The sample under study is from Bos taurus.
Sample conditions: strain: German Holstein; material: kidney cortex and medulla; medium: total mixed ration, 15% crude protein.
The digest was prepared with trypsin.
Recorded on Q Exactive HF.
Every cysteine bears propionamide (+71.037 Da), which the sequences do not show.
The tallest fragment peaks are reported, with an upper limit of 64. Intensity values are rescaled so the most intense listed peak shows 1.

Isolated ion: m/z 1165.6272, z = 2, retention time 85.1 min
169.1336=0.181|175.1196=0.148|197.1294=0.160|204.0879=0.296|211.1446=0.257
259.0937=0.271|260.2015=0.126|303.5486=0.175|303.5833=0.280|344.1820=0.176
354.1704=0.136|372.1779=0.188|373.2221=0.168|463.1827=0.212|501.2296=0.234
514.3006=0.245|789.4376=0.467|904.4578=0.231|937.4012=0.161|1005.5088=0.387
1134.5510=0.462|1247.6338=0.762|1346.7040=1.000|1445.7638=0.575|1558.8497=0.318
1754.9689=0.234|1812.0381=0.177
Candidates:
  EEIFGPVLVVLETDTLDEAIK (0.99)
PTMs: none
Molecular formula: C106H172N22O36
Mass error: +4.0 ppm
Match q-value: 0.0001
Protein match: Methylmalonate-semialdehyde/malonate-semialdehyde dehydrogenase [acylating], mitochondrial (ALDH6A1, Q07536)
Residues: 418-438
Species: Bos taurus
Observed mass: 2329.240 Da
Residues whose order the peaks leave open: F4-G5, P6-V7, T15-A19, I20-K21
Ions assigned:
mz,ion
260.2015,y2
789.4376,y7
904.4578,y8
1005.5088,y9
1134.5510,y10
1247.6338,y11
1346.7040,y12
1445.7638,y13
1558.8497,y14
1754.9689,y16
259.0937,b2
372.1779,b3
354.1704,b3-H2O
501.2296,b4-H2O
344.1820,a3
169.1336,int PV-CO
197.1294,int PV